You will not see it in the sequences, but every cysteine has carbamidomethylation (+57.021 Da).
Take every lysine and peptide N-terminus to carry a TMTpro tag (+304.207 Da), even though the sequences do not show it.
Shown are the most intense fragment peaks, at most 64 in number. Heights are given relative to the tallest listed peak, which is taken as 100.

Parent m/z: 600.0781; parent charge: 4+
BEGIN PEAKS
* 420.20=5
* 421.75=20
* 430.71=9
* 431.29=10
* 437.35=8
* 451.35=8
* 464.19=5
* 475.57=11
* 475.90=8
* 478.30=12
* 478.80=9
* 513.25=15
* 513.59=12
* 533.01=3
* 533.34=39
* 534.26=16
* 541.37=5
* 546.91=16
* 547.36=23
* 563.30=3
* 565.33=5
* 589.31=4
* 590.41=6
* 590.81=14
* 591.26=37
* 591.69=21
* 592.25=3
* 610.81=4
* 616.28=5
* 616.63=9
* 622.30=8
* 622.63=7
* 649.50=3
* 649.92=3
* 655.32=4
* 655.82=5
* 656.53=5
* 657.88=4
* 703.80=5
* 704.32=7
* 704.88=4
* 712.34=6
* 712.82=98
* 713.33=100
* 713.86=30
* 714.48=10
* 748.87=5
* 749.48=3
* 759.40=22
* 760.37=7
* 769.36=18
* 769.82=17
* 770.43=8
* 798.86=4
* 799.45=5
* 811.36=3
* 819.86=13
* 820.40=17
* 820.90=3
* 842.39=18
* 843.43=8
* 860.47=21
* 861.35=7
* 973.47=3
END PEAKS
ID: DLPETLN(deam)ELHLDHNK
Conf.: probable
Formula: C93[13C]14H171N23[15N]4O34; Calculated monoisotopic mass: 2396.2833 Da; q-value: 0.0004; Observed mass: 2396.283 Da; Order taken from the database: P3-E4, L9-H13
Labelled peaks:
BEGIN PEAKS
* 420.20=5 (b1)
* 421.75=20 (n/a)
* 430.71=9 (n/a)
* 431.29=10 (n/a)
* 437.35=8 (y8+++)
* 451.35=8 (y1)
* 464.19=5 (n/a)
* 475.57=11 (n/a)
* 475.90=8 (n/a)
* 478.30=12 (n/a)
* 478.80=9 (n/a)
* 513.25=15 (n/a)
* 513.59=12 (y10+++)
* 533.01=3 (n/a)
* 533.34=39 (b2)
* 534.26=16 (b2 M+1)
* 541.37=5 (n/a)
* 546.91=16 (n/a)
* 547.36=23 (y2-H2O or y11+++)
* 563.30=3 (n/a)
* 565.33=5 (y2)
* 589.31=4 (n/a)
* 590.41=6 (n/a)
* 590.81=14 (n/a)
* 591.26=37 (y7++)
* 591.69=21 (n/a)
* 592.25=3 (n/a)
* 610.81=4 (n/a)
* 616.28=5 (n/a)
* 616.63=9 (n/a)
* 622.30=8 (n/a)
* 622.63=7 (n/a)
* 649.50=3 (n/a)
* 649.92=3 (n/a)
* 655.32=4 (y8++)
* 655.82=5 (n/a)
* 656.53=5 (n/a)
* 657.88=4 (n/a)
* 703.80=5 (n/a)
* 704.32=7 (n/a)
* 704.88=4 (n/a)
* 712.34=6 (n/a)
* 712.82=98 (n/a)
* 713.33=100 (y9++)
* 713.86=30 (n/a)
* 714.48=10 (n/a)
* 748.87=5 (n/a)
* 749.48=3 (n/a)
* 759.40=22 (b4)
* 760.37=7 (b4 M+1)
* 769.36=18 (y10++)
* 769.82=17 (n/a)
* 770.43=8 (n/a)
* 798.86=4 (n/a)
* 799.45=5 (y4-H2O)
* 811.36=3 (n/a)
* 819.86=13 (n/a)
* 820.40=17 (y11++)
* 820.90=3 (n/a)
* 842.39=18 (b5-H2O)
* 843.43=8 (b5-H2O M+1)
* 860.47=21 (b5)
* 861.35=7 (b5 M+1)
* 973.47=3 (b6)
END PEAKS

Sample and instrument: Biological source: Macaca mulatta. The digesting enzyme was trypsin. The measurements were made on Orbitrap Fusion. Expect fragment mass errors of up to 0.5 m/z.